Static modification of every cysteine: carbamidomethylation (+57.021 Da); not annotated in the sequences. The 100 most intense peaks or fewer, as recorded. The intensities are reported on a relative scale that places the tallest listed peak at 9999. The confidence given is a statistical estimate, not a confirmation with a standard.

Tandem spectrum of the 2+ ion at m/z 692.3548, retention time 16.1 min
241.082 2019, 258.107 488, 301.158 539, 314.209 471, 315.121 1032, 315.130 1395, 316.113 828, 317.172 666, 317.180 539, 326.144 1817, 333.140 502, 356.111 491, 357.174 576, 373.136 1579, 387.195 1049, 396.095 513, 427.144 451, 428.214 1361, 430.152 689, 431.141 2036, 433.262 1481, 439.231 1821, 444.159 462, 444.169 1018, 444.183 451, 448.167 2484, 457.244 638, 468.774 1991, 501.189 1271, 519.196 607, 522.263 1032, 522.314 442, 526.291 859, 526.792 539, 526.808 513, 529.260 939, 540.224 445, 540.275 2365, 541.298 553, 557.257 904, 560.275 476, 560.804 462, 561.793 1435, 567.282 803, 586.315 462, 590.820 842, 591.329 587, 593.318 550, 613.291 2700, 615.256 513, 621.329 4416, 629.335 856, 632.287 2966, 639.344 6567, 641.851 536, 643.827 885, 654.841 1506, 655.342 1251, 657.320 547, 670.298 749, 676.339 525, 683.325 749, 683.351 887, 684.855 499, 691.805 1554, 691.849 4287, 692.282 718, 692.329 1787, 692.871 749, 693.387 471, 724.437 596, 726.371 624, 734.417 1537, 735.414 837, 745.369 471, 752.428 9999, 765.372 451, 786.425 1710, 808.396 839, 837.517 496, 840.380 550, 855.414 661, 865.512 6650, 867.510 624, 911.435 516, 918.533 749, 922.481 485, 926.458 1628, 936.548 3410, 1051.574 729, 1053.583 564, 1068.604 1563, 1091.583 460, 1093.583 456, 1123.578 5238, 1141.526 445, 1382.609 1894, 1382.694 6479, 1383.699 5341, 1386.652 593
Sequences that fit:
* TSHITVILADQEG [99%]
PTMs: none
Chemical formula: C59H98N16O22
Calculated mass: 1382.7042 Da
Mass error: -6.6 ppm
Bond coverage: 9 of 12
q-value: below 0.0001
Residues the ladder does not order: T1-H3, Q11-E12
Identified fragments: 258.107 (int(QE)), 314.209 (int(ITV)), 315.130 (y3-H2O), 316.113 (y3-NH3), 326.144 (b3), 333.140 (y3), 373.136 (int(DQE)), 428.214 (int(LADQ)), 430.152 (y4-H2O), 431.141 (y4-NH3), 433.262 (b8²⁺), 439.231 (b4), 444.169 (int(ADQE)), 448.167 (y4), 468.774 (b9²⁺), 501.189 (y5-H2O), 522.263 (b5-H2O), 526.291 (b10²⁺), 526.792 (b10²⁺ M+1), 540.275 (b5), 615.256 (y6-NH3), 621.329 (b6-H2O), 632.287 (y6), 639.344 (b6), 654.841 (b12²⁺), 655.342 (b12²⁺ M+1), 683.351 (p-H2O²⁺), 724.437 (a7), 734.417 (b7-H2O), 735.414 (b7-H2O M+1), 745.369 (y7), 752.428 (b7), 837.517 (a8), 865.512 (b8), 918.533 (b9-H2O), 936.548 (b9), 1051.574 (b10), 1383.699 (p)

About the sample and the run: The sample under study is from Akkermansia muciniphila ATCC BAA-835. Experimental condition: strain: ATCC BAA-835; treatment: monoculture; medium: BHI base medium; material: cell pellet; time: 24 h. Proteolysis was carried out with trypsin. Instrument | timsTOF Pro.